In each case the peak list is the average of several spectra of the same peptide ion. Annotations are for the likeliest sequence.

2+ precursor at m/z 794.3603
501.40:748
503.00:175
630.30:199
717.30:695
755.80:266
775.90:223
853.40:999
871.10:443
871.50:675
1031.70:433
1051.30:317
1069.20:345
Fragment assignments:
ion	m/z
y4	501.40
y5	630.30
y6	717.30
y9	1031.70
b8	871.50
b8-H2O	853.40
Top candidate: E(pyro)SQTENTVSEPQEK
Chance of being right: 0.90
Molecular formula: C64H102N18O29; Calculated mass: 1586.7060 Da; Share of listed intensity explained: 68%; Bonds covered: 4 of 13; From protein: Eukaryotic translation initiation factor 4E-1 (tif451, P78954); Order not shown by the fragments: E1-E5, N6-V8, P11-K14

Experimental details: Species of origin: Schizosaccharomyces pombe. Fragmentation was done with CID. Low-resolution MS/MS; allow 0.5 m/z on fragment masses.